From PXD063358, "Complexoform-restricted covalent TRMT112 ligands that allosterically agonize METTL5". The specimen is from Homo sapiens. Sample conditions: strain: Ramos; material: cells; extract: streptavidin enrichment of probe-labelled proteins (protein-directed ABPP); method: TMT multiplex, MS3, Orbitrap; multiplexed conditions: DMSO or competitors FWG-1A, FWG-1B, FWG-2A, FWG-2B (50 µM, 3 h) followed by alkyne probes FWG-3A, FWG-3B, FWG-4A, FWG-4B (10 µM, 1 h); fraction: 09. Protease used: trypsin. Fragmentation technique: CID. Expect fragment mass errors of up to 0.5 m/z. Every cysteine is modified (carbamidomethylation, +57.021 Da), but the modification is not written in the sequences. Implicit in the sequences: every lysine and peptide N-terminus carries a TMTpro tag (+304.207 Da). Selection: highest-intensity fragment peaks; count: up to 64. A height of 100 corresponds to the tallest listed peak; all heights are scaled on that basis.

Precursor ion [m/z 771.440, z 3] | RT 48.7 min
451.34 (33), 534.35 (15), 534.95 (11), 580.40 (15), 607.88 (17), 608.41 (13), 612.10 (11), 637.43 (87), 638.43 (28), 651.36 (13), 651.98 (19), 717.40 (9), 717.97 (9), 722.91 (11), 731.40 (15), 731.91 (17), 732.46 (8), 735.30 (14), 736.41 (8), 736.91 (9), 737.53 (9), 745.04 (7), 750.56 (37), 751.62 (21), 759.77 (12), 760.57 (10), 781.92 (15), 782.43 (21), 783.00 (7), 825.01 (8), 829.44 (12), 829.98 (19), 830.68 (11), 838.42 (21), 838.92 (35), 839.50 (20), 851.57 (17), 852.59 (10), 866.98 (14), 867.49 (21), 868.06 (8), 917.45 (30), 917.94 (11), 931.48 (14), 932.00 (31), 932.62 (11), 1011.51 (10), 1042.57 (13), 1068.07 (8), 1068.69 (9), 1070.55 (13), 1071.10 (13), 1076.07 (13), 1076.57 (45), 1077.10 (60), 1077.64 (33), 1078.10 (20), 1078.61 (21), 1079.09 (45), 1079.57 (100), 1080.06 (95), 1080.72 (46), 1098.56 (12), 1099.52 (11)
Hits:
  KTTQFSCTLGEK, 0.99
Molecular formula: C83[13C]21H173N19[15N]6O30S
Calculated monoisotopic mass: 2311.3028 Da
Backbone bonds with an ion: 9 of 11
Protein match: Fatty acid-binding protein 5 (FABP5, Q01469)
Residues: 61-72
Taxon: Homo sapiens
Neutral mass: 2311.298 Da
Termini: one end was not made by the enzyme
Order not fixed by the main ion series: T2-Q4
Peak identities:
451.34	y1+
534.35	b4++
580.40	y2+
607.88	b5++
637.43	y3+
638.43	y3+ 13C
651.36	b6++
731.40	b7++
737.53	b1+
750.56	y4+
751.62	y4+ 13C
782.43	b8++
838.92	b9++
851.57	y5+
852.59	y5+ 13C
866.98	b10++
931.48	b11++
1011.51	y6+
1098.56	y7+